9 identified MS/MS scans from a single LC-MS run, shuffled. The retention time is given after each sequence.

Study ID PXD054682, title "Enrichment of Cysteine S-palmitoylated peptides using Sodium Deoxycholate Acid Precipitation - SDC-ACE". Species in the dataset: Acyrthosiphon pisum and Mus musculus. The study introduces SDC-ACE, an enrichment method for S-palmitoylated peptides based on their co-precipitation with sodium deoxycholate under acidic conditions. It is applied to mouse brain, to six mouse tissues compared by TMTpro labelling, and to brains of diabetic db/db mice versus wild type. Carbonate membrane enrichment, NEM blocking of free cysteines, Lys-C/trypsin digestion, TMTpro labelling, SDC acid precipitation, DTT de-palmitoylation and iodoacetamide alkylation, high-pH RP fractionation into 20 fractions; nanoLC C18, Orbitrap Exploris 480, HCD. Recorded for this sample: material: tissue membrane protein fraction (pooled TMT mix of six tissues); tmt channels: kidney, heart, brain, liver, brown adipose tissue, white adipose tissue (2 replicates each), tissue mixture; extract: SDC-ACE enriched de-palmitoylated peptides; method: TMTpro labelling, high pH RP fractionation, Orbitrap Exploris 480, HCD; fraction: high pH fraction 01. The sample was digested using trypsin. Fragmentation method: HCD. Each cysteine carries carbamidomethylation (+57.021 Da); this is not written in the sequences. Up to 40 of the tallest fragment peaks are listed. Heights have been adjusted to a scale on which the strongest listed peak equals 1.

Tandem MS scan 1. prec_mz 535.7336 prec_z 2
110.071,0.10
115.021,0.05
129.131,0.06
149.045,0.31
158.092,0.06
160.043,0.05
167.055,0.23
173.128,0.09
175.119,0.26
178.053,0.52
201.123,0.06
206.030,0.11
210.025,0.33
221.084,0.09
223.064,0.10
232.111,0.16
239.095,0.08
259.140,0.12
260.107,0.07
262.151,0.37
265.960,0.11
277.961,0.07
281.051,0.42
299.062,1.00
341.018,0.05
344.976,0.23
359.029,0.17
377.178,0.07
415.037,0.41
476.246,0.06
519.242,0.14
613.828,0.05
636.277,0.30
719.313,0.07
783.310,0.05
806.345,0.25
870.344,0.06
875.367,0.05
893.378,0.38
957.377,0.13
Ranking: {"ISSM(+15.99)CVDSR": "99%"}
Annotation: y1-NH3 158.092 | a2 173.128 | y1 175.119 | b2 201.123 | y2 262.151 | y3 377.178 | y4 476.246 | y5 636.277 | y6-CH4SO 719.313 | y6 783.310 | y7-CH4SO 806.345 | y7 870.344 | y8-CH4SO 893.378 | y8 957.377
Retention time: 22.3 min

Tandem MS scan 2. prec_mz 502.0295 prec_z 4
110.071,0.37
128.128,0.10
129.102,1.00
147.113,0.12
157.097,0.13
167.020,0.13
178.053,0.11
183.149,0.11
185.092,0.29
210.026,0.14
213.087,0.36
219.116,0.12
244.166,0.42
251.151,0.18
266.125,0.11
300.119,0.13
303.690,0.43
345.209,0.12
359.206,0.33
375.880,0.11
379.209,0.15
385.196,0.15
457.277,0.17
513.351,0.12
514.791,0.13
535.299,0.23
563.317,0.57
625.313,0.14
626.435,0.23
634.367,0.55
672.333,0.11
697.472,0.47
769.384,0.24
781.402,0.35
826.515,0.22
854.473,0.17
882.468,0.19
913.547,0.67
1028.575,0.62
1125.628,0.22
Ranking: {"GVLHQVM(+15.99)VPDSEALRIPK": "99%"}
Annotation: immonium H 110.071 | a2 129.102 | y1 147.113 | b2 157.097 | int(PD-CO) 185.092 | int(PD) 213.087 | y2 244.166 | int(LH) 251.151 | int(HQ) 266.125 | int(PDS) 300.119 | y10^3 375.880 | int(LHQ) 379.209 | y8^2 457.277 | y4 513.351 | y9^2 514.791 | b5 535.299 | y10^2 563.317 | y5 626.435 | b6 634.367 | y6 697.472 | b7 781.402 | y7 826.515 | y8 913.547 | y9 1028.575 | y10 1125.628
Retention time: 63.5 min

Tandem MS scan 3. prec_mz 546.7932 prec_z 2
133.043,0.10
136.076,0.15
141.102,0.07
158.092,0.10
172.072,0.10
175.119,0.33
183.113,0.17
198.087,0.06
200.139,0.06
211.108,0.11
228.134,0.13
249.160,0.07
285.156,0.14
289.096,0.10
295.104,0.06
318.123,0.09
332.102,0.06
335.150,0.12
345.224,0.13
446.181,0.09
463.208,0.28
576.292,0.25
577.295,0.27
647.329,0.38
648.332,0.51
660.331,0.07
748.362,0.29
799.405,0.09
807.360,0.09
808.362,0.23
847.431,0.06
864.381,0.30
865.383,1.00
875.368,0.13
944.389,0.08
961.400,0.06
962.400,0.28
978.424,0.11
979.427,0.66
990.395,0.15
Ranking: {"YLREADVAR": "98%"}
Annotation: immonium Y 136.076 | y1-NH3 158.092 | y1 175.119 | a2 249.160 | y3 345.224 | y6 660.331 | b6 748.362 | y7-NH3 799.405 | b7 847.431
Retention time: 29.6 min

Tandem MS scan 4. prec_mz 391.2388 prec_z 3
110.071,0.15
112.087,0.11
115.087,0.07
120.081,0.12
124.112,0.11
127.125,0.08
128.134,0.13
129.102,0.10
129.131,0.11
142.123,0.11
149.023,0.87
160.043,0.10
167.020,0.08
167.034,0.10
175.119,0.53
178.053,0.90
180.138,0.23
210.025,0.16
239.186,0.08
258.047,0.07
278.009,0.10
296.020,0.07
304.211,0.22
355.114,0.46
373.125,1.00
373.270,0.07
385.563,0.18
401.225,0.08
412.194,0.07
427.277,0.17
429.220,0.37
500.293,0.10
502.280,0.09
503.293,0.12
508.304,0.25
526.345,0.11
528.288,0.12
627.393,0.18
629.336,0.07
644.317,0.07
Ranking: {"RSQGVTVLRR": "99%"}
Annotation: immonium R-NH3 112.087 | y1 175.119 | precursor-NH3^3 385.563 | a4 401.225 | b4-NH3 412.194 | y3-NH3 427.277 | b4 429.220 | a5 500.293 | y9^2 508.304 | y4-NH3 526.345 | b5 528.288 | y5-NH3 627.393 | b6 629.336
Retention time: 24.2 min

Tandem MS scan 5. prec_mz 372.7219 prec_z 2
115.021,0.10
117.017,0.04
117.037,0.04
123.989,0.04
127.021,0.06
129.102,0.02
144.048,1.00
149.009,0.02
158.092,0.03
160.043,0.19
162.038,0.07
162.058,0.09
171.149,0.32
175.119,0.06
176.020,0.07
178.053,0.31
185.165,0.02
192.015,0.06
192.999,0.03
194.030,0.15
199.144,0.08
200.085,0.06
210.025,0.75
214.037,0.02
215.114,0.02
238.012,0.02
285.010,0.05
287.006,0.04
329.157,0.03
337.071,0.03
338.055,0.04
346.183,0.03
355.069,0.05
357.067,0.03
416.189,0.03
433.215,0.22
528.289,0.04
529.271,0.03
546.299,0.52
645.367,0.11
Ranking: {"VVISNGR": "99%"}
Annotation: y1-NH3 158.092 | a2 171.149 | y1 175.119 | b2 199.144 | y2-NH3 215.114 | y3-NH3 329.157 | y3 346.183 | y4-NH3 416.189 | y4 433.215 | y5-H2O 528.289 | y5-NH3 529.271 | y5 546.299 | y6 645.367
Retention time: 21.9 min

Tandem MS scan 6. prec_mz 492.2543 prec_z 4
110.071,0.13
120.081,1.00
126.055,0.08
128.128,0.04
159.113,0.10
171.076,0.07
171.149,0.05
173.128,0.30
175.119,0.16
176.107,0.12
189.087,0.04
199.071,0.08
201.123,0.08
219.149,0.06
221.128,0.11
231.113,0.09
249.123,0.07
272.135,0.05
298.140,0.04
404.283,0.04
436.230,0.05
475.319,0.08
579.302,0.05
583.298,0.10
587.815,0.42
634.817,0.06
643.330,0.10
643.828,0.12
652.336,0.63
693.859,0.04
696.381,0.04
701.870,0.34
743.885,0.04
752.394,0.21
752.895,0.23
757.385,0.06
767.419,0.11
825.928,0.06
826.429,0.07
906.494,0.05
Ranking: {"ESVFTVEGGHRAIFFNR": "99%"}
Annotation: immonium H 110.071 | immonium F 120.081 | int(TV-CO) 173.128 | y1 175.119 | a2 189.087 | b2-H2O 199.071 | int(TV) 201.123 | int(FT-CO) 221.128 | int(FT-H2O) 231.113 | int(FT) 249.123 | y2-NH3 272.135 | b3-H2O 298.140 | y3 436.230 | y10-NH3^2 579.302 | y4 583.298 | y10^2 587.815 | y11-H2O^2 643.330 | y11-NH3^2 643.828 | y11^2 652.336 | y5 696.381 | y12^2 701.870 | y13-NH3^2 743.885 | y13^2 752.394 | y13^2 isotope 752.895 | y6 767.419 | y14^2 825.928 | y14^2 isotope 826.429 | y7-NH3 906.494
Retention time: 64.9 min

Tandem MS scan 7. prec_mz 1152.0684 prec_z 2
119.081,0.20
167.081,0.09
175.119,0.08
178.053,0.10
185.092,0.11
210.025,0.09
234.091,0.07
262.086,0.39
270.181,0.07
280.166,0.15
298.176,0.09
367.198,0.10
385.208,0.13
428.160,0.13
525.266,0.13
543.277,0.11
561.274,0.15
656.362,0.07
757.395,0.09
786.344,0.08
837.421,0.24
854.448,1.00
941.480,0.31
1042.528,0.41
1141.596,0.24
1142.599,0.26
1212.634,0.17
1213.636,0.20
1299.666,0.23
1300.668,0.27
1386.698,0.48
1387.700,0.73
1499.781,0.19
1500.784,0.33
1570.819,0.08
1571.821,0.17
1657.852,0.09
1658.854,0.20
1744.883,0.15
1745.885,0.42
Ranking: {"TCPSISSAISSAVTSPPVGNQSR": "99%"}
Annotation: int(PS-H2O) 167.081 | y1 175.119 | int(PS) 185.092 | a2 234.091 | b2 262.086 | int(PSI-H2O) 280.166 | int(PSI) 298.176 | int(PSIS) 385.208 | b4-H2O 428.160 | int(PSISSA) 543.277 | y5 561.274 | y7 757.395 | b8-H2O 786.344 | y8-NH3 837.421 | y8 854.448 | y9 941.480 | y10 1042.528 | y11 1141.596 | y11 isotope 1142.599 | y12 1212.634 | y12 isotope 1213.636 | y13 1299.666 | y13 isotope 1300.668 | y14 1386.698 | y14 isotope 1387.700 | y15 1499.781 | y15 isotope 1500.784 | y16 1570.819 | y17 1657.852 | y18 1744.883
Retention time: 71.2 min

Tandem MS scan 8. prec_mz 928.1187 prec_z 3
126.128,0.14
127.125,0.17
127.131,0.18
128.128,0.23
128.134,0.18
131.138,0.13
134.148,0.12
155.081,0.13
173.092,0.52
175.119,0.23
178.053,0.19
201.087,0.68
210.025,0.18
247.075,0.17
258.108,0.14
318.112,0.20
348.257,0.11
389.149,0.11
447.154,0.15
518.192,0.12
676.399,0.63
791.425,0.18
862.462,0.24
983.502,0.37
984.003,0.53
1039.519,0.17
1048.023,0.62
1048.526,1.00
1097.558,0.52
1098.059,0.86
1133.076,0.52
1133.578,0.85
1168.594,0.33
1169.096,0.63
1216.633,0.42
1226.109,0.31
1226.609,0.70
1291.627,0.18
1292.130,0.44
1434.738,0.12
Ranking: {"AEMDAAVESCKRAFPAWADTSILSR": "99%"}
Annotation: a2 173.092 | y1 175.119 | b2 201.087 | int(MD) 247.075 | int(DAA) 258.108 | int(MDA) 318.112 | int(MDAA) 389.149 | b4 447.154 | b5 518.192 | y6 676.399 | y7 791.425 | y8 862.462 | y17^2 983.502 | y17^2 isotope 984.003 | y18-NH3^2 1039.519 | y18^2 1048.023 | y18^2 isotope 1048.526 | y19^2 1097.558 | y19^2 isotope 1098.059 | y20^2 1133.076 | y20^2 isotope 1133.578 | y21^2 1168.594 | y21^2 isotope 1169.096 | y11 1216.633 | y22^2 1226.109 | y22^2 isotope 1226.609 | y23^2 1291.627 | y23^2 isotope 1292.130 | y13 1434.738
Retention time: 75.4 min

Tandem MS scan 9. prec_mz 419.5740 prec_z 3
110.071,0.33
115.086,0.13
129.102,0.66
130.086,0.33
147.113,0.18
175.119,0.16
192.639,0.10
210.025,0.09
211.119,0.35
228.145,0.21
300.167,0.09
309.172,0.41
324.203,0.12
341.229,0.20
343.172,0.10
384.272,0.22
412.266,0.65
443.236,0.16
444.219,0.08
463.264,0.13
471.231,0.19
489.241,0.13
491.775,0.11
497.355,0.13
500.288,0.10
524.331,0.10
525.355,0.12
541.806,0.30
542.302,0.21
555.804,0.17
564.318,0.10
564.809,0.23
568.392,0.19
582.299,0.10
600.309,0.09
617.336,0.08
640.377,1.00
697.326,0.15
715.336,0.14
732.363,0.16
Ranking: {"ARLALDERGQK": "99%"}
Annotation: y1-H2O 129.102 | y1-NH3 130.086 | y1 147.113 | b2-NH3 211.119 | b2 228.145 | y5-H2O^2 300.167 | y5^2 309.172 | b3-NH3 324.203 | b3 341.229 | int(ERG) 343.172 | a4 384.272 | b4 412.266 | b8^2 463.264 | int(ERGQ) 471.231 | b9^2 491.775 | a5 497.355 | b5 525.355 | b10^2 555.804 | y5-NH3 600.309 | y5 617.336 | b6 640.377 | y6-NH3 715.336 | y6 732.363
Retention time: 26.2 min